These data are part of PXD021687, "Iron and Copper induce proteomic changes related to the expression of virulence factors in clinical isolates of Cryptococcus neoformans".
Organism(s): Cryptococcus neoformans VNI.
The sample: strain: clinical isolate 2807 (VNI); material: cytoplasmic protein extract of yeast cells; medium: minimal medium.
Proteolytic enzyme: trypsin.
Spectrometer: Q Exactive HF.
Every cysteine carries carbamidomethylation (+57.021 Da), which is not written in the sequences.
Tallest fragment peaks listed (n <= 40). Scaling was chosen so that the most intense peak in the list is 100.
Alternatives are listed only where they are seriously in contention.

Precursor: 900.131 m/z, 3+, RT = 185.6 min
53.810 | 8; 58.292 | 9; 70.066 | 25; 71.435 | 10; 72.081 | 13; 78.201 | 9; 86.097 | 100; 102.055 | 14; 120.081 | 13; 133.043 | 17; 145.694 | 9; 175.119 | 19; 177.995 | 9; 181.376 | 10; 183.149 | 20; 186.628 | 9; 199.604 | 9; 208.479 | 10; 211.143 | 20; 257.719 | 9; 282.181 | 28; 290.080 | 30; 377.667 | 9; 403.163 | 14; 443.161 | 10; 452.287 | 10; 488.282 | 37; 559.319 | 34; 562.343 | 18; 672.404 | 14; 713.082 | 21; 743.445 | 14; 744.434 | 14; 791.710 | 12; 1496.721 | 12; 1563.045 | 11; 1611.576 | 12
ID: LPDNLSFEEGALCEPLAVALAALER (good)
Formula: C119H192N30O39S | Monoisotopic mass: 2697.3684 Da | Backbone bonds with an ion: 7 of 24 | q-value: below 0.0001 | Residues whose order the peaks leave open: L1-P2, D3-E14, P15-V18, A22-E24
Explained peaks: {"175.119": "y1", "488.282": "y4", "559.319": "y5", "672.404": "y6", "743.445": "y7", "562.343": "y11++", "211.143": "b2", "183.149": "a2", "282.181": "int PLA", "290.080": "int CE", "403.163": "int LCE", "452.287": "int PLAVA", "70.066": "imm P", "72.081": "imm V", "86.097": "imm L/I", "102.055": "imm E", "120.081": "imm F", "133.043": "imm C(cam)"}